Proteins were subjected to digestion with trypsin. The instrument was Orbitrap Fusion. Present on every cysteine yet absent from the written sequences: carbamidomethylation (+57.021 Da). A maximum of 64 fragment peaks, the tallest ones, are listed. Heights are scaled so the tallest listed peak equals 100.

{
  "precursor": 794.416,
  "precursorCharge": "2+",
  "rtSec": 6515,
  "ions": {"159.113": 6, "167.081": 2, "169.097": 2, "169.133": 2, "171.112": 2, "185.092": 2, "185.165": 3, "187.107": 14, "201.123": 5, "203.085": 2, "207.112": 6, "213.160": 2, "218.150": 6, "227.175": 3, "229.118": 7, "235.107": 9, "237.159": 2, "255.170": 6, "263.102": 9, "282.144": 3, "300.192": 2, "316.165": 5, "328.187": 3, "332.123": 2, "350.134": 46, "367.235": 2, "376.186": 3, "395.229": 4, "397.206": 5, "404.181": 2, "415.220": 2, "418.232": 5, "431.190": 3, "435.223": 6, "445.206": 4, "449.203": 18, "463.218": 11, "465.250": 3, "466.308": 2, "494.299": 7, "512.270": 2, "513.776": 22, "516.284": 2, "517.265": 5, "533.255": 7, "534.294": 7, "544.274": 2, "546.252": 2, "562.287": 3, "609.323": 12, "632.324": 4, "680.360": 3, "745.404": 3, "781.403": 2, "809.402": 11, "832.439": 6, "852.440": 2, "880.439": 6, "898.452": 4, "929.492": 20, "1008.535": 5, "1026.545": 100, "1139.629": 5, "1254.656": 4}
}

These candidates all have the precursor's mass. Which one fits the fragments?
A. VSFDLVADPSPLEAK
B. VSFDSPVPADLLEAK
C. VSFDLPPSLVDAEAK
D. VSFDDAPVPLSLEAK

Choice C (VSFDLPPSLVDAEAK).

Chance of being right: 0.99
Labelled peaks: y2 (218.150) | y4 (418.232) | y5 (533.255) | y6 (632.324) | y7 (745.404) | y8 (832.439) | y9 (929.492) | y9^2 (465.250) | y10 (1026.545) | y10^2 (513.776) | y11 (1139.629) | y12 (1254.656) | b2 (187.107) | b4 (449.203) | b5 (562.287) | y2-NH3 (201.123) | y10-H2O (1008.535) | b2-H2O (169.097) | b3-H2O (316.165) | b4-H2O (431.190) | b5-H2O (544.274) | a2 (159.113) | a5 (534.294) | int PS-H2O (167.081) | int PS (185.092) | int LV-CO (185.165) | int SF-CO (207.112) | int LV (213.160) | int DL (229.118) | int SF (235.107) | int FD (263.102) | int PPS (282.144) | int SLV (300.192) | int LVD (328.187) | int SFD-H2O (332.123) | int SFD (350.134) | int FDL (376.186) | int LPPS (395.229) | int SLVD (415.220) | int SFDL (463.218) | int PPSLV (494.299) | int PSLVD (512.270) | int PPSLVD (609.323)